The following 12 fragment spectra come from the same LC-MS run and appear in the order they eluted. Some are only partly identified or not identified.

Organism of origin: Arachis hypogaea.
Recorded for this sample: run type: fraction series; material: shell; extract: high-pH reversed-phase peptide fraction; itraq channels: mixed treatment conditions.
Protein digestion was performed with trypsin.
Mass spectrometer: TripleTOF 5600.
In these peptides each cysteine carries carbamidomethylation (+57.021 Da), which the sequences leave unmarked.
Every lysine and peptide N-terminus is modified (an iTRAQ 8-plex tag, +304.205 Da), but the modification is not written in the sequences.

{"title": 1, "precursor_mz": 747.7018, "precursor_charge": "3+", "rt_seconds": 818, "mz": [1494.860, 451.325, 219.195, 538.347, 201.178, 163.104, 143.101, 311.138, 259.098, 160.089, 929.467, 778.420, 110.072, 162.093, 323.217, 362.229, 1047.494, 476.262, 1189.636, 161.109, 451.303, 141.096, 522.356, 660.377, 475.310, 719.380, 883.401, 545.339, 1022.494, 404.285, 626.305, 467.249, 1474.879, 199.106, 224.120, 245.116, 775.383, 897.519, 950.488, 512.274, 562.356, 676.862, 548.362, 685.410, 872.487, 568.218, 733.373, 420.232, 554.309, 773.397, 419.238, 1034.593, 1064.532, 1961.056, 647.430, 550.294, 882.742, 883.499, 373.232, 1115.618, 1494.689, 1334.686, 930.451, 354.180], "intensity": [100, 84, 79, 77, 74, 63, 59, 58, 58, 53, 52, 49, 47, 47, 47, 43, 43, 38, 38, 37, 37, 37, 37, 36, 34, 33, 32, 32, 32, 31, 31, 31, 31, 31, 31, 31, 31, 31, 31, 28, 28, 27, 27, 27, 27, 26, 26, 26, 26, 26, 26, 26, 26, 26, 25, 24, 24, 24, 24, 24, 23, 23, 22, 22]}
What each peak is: 660.377 [y6], 775.383 [y7], 929.467 [y9], 362.229 [b1], 562.356 [b3], 778.420 [b5], 950.488 [b7], 1064.532 [b8], 1047.494 [b8-NH3]
Ranked matches:
* GSISEN[Deamidated]GNFTGPDSTPVTR [leaning]
Observed mass: 2240.084 Da

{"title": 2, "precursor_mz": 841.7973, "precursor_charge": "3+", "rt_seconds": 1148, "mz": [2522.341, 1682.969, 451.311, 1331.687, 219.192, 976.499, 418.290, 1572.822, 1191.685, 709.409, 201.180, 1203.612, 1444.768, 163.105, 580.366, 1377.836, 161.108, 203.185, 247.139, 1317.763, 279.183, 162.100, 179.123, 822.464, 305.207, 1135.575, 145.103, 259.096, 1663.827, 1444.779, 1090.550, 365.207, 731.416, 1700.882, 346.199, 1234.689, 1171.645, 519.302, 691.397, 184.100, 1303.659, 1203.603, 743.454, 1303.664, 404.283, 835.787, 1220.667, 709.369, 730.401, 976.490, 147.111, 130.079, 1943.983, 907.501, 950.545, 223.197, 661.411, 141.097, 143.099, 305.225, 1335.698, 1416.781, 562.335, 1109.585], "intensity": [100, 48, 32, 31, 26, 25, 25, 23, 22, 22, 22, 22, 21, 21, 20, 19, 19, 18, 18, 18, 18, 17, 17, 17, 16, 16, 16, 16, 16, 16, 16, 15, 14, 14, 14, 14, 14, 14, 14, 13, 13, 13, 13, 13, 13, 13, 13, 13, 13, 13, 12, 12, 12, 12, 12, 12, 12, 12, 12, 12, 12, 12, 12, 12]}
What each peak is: 451.311 [y1], 580.366 [y2], 709.409 [y3], 950.545 [y5], 1191.685 [y7], 404.283 [b1], 519.302 [b2], 976.499 [b6], 1090.550 [b7], 1203.612 [b8], 1331.687 [b9], 1444.768 [b10], 1572.822 [b11], 1700.882 [b12], 907.501 [b13²⁺], 691.397 [y3-H2O], 346.199 [y3-H2O²⁺], 822.464 [y11-H2O²⁺], 1416.781 [a10], 835.787 [parent-NH3³⁺]
Ranked matches:
* VDRDADNLQLQQLEEK via the M+1 peak [confident]
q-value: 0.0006 | Observed mass: 2522.370 Da (M+1 peak)

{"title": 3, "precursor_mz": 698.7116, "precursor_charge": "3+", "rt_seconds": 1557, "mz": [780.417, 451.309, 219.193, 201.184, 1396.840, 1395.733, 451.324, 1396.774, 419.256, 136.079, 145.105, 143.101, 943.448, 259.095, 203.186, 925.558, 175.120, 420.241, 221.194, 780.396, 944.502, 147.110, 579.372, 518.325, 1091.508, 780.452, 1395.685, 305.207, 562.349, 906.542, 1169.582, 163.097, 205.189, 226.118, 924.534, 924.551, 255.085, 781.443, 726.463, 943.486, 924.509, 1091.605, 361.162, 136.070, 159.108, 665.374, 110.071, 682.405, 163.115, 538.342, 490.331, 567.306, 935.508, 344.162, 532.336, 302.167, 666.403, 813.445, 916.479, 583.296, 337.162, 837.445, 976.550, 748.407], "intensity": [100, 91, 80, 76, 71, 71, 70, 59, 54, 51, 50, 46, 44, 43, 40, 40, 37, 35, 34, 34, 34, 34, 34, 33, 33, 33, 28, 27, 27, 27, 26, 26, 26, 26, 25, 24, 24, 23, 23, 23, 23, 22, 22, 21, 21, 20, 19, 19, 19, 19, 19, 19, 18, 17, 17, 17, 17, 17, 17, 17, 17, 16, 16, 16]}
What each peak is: 451.324 [y1], 579.372 [y2], 924.551 [y5], 419.256 [b1], 518.325 [b2], 780.417 [b4], 943.486 [b5], 1169.582 [b7], 562.349 [y2-NH3], 906.542 [y5-H2O], 567.306 [y7-NH3²⁺], 490.331 [a2], 925.558 [y5 M+1]
Ranked matches:
* NVFDYPQ[Deamidated]PTFQK via the M+1 peak [tentative]
* NVFDYPQPTFQK via the M+2 peak [doubtful]
Either deamidation, or the instrument picked a heavier isotope.
Observed mass: 2093.113 Da (M+1 peak)

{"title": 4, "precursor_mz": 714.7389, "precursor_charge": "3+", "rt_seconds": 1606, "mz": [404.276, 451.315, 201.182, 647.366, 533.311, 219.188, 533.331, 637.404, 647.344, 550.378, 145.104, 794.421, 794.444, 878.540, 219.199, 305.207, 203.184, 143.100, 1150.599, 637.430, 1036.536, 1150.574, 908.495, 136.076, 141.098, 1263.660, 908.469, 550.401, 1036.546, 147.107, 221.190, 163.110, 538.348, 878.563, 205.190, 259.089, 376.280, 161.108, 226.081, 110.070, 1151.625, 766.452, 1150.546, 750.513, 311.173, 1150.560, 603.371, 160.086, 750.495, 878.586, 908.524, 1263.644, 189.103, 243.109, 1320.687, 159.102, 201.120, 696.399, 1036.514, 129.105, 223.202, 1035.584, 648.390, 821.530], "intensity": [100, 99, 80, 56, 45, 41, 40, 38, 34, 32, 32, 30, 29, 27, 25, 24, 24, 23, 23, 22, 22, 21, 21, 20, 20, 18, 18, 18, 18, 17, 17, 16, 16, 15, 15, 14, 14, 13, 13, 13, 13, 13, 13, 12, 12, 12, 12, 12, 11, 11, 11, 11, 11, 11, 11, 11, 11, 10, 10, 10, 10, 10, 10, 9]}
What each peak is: 451.315 [y1], 550.378 [y2], 637.430 [y3], 750.495 [y4], 821.530 [y5], 878.563 [y6], 404.276 [b1], 533.331 [b2], 647.366 [b3], 794.444 [b4], 908.469 [b5], 1036.536 [b6], 1150.574 [b7], 1263.660 [b8], 1320.687 [b9], 376.280 [a1]
Ranked matches:
* VENFNQNIGALSVK via the M+1 peak [confident]
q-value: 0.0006 | Observed mass: 2141.195 Da (M+1 peak)

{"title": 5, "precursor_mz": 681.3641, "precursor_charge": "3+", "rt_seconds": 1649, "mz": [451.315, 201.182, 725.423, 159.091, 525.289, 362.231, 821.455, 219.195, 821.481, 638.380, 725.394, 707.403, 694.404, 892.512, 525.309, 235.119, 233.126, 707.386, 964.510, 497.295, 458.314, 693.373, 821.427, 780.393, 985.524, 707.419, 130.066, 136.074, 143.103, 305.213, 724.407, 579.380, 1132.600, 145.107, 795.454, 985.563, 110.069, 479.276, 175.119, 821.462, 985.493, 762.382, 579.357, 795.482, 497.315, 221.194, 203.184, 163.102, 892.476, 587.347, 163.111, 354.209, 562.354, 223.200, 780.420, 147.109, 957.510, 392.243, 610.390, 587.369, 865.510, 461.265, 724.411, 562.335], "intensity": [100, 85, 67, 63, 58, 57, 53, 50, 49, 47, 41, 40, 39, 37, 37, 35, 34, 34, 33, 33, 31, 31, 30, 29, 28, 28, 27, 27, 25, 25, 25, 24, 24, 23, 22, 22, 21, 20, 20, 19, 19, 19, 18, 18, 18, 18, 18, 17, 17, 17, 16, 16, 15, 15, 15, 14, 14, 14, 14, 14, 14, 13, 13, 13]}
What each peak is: 175.119 [y1], 458.314 [y4], 587.347 [y5], 724.411 [y6], 821.462 [y7], 892.512 [y8], 392.243 [b1], 479.276 [b2], 693.373 [b4], 780.393 [b5], 964.510 [b7], 707.386 [y6-NH3], 461.265 [b2-H2O], 762.382 [b5-H2O], 1132.600 [b8-H2O], 110.069 [imm(H)], 159.091 [imm(W)], 305.213 [tag ion]
Ranked matches:
* SSVN[Deamidated]SIAWAPHELGLR [confident]
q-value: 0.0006 | Observed mass: 2041.070 Da

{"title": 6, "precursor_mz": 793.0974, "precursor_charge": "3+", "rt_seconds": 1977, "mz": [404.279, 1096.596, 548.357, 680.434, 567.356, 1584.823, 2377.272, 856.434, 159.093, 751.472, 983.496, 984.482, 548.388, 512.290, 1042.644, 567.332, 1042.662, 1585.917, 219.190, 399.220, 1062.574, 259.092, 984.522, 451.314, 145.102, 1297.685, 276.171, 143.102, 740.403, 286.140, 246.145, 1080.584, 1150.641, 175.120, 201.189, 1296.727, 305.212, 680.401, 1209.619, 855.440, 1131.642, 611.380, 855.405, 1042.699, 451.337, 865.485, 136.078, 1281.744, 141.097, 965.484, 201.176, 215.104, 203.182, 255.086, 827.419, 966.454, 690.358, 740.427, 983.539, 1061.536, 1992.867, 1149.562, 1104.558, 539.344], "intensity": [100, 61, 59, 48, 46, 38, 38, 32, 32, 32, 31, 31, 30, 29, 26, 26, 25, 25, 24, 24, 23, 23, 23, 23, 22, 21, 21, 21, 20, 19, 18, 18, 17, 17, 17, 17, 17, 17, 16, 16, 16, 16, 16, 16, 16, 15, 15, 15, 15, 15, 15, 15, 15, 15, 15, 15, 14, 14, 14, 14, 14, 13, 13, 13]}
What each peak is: 175.120 [y1], 512.290 [y4], 740.403 [y6], 855.440 [y7], 983.496 [y8], 1096.596 [y9], 404.279 [b1], 567.356 [b2], 680.434 [b3], 751.472 [b4], 1080.584 [b7], 965.484 [y8-H2O], 966.454 [y8-NH3], 690.358 [y12-H2O²⁺], 1062.574 [b7-H2O], 539.344 [a2], 136.078 [imm(Y)], 305.212 [tag ion]
Ranked matches:
* VYIANNTSLIQDEVLSHR via the M+1 peak [tentative]
* VYIANN[Deamidated]TSLIQDEVLSHR [doubtful]
* VYIAN[Deamidated]NTSLIQDEVLSHR [doubtful]
Either deamidation, or the instrument picked a heavier isotope.
Observed mass: 2376.270 Da (M+1 peak)

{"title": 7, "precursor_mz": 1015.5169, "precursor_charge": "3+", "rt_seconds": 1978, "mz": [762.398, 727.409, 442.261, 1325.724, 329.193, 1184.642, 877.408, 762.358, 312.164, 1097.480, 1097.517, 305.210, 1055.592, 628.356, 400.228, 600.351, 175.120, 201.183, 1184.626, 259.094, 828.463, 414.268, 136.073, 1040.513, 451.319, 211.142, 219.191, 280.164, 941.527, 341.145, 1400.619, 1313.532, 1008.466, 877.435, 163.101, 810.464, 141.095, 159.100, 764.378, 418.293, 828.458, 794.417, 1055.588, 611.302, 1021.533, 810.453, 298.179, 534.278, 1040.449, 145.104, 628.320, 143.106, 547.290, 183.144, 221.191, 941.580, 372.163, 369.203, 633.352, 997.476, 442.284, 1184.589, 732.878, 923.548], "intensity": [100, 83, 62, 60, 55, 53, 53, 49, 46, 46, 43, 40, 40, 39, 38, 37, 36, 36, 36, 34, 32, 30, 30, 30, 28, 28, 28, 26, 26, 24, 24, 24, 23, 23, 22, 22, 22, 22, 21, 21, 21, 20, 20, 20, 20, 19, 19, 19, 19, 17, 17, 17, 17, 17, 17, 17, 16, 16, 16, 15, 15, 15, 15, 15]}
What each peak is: 175.120 [y1], 329.193 [y3], 400.228 [y4], 547.290 [y5], 762.398 [y8], 877.408 [y9], 1097.517 [y11], 628.356 [b2], 727.409 [b3], 828.463 [b4], 1055.592 [b6], 1184.642 [b7], 312.164 [y3-NH3], 810.453 [b4-H2O], 923.548 [b5-H2O], 600.351 [a2], 341.145 [internal NEP], 136.073 [imm(Y)], 305.210 [tag ion]
Ranked matches:
* HWVTLNEPLSYSTNGYN[Deamidated]GGTFAPGR via the M+1 peak [fairly confident]
Observed mass: 3043.529 Da (M+1 peak)

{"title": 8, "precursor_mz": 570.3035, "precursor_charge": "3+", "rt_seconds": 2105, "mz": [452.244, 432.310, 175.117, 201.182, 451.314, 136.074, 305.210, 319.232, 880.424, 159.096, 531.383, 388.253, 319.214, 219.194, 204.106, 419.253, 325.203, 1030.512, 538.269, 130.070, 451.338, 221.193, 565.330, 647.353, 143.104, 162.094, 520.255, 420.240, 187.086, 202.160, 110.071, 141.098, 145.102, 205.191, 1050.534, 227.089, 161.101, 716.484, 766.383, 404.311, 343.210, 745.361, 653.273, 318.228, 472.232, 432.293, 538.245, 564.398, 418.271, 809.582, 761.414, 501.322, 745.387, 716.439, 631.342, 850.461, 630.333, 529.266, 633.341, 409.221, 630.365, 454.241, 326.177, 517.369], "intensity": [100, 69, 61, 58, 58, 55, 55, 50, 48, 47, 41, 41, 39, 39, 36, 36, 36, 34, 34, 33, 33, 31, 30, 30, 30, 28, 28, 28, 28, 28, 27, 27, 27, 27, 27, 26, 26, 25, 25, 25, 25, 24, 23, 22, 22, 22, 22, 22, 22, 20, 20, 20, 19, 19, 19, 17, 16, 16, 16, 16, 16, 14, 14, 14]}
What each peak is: 175.117 [y1], 343.210 [y3], 630.333 [y5], 745.361 [y6], 1030.512 [y9], 452.244 [b1], 565.330 [b2], 850.461 [b5], 326.177 [y3-NH3], 305.210 [tag ion], 631.342 [y5 M+1]
Ranked matches:
* M[Oxidation]LIDGIDTWAPR via the M+1 peak [confident]
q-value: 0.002 | Observed mass: 1707.889 Da (M+1 peak)

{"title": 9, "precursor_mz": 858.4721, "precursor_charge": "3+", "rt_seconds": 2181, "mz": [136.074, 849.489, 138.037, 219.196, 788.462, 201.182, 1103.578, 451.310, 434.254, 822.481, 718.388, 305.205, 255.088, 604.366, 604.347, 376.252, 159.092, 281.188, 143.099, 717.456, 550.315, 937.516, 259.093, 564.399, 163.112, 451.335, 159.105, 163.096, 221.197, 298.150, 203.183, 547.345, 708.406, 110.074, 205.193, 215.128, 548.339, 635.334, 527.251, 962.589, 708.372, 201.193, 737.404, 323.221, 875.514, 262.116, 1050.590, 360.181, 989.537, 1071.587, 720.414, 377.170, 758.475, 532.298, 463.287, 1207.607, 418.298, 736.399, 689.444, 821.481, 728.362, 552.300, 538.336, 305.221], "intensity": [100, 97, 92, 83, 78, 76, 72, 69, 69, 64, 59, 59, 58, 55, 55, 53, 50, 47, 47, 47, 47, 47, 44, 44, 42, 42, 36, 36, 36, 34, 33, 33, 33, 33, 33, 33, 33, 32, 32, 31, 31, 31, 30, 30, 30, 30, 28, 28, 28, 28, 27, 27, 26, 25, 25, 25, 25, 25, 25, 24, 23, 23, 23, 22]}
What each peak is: 451.310 [y1], 822.481 [y4], 937.516 [y5], 1050.590 [y6], 434.254 [b1], 547.345 [b2], 604.366 [b3], 717.456 [b4], 875.514 [b6], 989.537 [b7], 136.074 [imm(Y)], 159.092 [imm(W)]
Ranked matches:
* EIGLASNNIGSYIN[Deamidated]GQWK [confident]
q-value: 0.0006 | Observed mass: 2572.394 Da

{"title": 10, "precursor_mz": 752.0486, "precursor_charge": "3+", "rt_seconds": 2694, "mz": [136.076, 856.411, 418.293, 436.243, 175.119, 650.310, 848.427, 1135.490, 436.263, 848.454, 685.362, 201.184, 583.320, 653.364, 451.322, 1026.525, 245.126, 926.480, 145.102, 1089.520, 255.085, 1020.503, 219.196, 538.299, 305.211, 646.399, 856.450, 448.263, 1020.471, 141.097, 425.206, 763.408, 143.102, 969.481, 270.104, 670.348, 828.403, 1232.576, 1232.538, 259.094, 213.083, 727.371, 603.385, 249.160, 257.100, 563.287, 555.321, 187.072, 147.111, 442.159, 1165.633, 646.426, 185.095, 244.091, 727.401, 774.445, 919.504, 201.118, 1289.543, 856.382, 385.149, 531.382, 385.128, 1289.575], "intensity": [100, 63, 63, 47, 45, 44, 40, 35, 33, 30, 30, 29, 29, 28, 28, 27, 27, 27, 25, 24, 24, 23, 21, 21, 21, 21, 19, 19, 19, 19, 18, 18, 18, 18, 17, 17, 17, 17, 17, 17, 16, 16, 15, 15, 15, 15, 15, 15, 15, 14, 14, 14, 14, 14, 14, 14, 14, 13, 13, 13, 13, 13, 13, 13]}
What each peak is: 175.119 [y1], 563.287 [y5], 650.310 [y6], 763.408 [y7], 1089.520 [y9], 418.293 [b1], 531.382 [b2], 646.399 [b3], 245.126 [y2-NH3], 136.076 [imm(Y)], 305.211 [tag ion]
Ranked matches:
* LIDQFNEYYISDSVSR via the M+1 peak [leaning]
* LIDQFN[Deamidated]EYYISDSVSR [doubtful]
Either deamidation, or the instrument picked a heavier isotope.
Observed mass: 2253.124 Da (M+1 peak)

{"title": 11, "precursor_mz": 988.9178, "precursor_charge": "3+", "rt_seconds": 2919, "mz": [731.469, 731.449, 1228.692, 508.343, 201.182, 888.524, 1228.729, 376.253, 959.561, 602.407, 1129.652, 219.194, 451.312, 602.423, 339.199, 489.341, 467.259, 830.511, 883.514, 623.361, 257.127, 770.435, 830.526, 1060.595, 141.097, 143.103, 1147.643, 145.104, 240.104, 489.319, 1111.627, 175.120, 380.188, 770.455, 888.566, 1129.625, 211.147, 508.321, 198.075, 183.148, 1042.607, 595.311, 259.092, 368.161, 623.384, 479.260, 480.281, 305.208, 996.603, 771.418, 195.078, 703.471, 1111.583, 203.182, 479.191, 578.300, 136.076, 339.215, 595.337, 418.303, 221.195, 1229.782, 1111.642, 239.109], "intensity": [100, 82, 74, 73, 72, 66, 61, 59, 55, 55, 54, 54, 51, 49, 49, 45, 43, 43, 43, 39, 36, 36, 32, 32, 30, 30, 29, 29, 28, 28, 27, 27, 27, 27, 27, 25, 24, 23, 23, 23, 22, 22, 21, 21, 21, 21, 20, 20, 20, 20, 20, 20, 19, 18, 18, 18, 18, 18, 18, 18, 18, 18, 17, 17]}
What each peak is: 451.312 [y1], 508.343 [y2], 623.361 [y3], 770.435 [y4], 883.514 [y5], 996.603 [y6], 376.253 [b1], 489.341 [b2], 602.423 [b3], 731.469 [b4], 830.526 [b5], 959.561 [b6], 1147.643 [b8], 1042.607 [b7-H2O], 1129.652 [b8-H2O], 1228.692 [b9-H2O], 467.259 [internal PIQQ]
Ranked matches:
* ALLEVETSVPIQQQQLLFN[Deamidated]GK [leaning]
Observed mass: 2963.732 Da

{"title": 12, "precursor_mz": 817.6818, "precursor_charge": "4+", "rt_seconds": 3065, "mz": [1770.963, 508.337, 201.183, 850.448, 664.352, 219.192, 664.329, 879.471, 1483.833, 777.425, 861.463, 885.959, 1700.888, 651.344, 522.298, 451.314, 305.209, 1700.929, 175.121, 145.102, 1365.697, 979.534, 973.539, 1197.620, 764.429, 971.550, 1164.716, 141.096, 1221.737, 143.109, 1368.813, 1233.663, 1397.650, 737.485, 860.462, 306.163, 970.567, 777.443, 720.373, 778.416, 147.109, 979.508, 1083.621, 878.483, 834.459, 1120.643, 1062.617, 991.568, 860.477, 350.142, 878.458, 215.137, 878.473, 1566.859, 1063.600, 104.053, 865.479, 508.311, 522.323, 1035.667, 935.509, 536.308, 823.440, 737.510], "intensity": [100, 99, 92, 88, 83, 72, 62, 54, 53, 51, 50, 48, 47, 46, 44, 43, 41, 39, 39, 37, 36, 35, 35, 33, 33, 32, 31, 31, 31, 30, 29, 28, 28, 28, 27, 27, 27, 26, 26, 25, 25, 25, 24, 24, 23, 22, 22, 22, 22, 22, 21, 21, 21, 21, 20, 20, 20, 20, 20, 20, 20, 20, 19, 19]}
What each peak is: 175.121 [y1], 522.298 [y4], 651.344 [y5], 764.429 [y6], 865.479 [y7], 979.508 [y8], 1397.650 [y12], 737.510 [b1], 1035.667 [b4], 1164.716 [b5], 1221.737 [b6], 1368.813 [b7], 1483.833 [b8], 850.448 [b10²⁺], 1770.963 [b11], 935.509 [b12²⁺], 1566.859 [b9-H2O], 104.053 [imm(M)]
Ranked matches:
* KLANEGFDTDAVEASMNTIEFSLR via the M+1 peak [confident]
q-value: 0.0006 | Observed mass: 3266.698 Da (M+1 peak)